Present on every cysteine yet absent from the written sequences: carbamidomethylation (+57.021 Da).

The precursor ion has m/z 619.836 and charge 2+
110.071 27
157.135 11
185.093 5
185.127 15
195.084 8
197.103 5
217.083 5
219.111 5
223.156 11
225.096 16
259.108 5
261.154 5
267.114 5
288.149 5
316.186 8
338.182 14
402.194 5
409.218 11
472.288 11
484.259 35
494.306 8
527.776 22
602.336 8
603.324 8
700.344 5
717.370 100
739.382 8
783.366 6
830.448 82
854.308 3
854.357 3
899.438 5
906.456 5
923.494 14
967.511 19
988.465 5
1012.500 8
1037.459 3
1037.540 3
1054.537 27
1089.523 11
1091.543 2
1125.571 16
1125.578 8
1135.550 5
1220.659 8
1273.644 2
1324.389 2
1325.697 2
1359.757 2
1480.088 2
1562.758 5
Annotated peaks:
mz,ion
110.071,imm(H)
157.135,a2
185.093,int PS
185.127,b2
197.103,int SH-CO
225.096,int SH
288.149,int MR
316.186,y3
338.182,int SHL
409.218,b4
472.288,y4
484.259,y8^2
527.776,y9^2
603.324,y5
700.344,y6-NH3
717.370,y6
830.448,y7
906.456,b8-NH3
923.494,b8
967.511,y8
1054.537,y9
1125.578,y10
Candidates:
* IASHLNMRPSI: 0.99
Mods: none
Intensity explained: 73%

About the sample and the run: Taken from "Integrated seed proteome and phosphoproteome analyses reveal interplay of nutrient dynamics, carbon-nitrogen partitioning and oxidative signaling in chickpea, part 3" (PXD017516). Species: Cicer arietinum. Phosphoproteome study of chickpea seeds across three sequential developmental phases (nutrient synthesis, accumulation and utilization), spanning the photoheterotrophic developing seed to mature and germinating seeds. TiO2-enriched phosphopeptides from each phase were analysed in triplicate. Protein cleavage by trypsin. Spectra from TripleTOF 6600.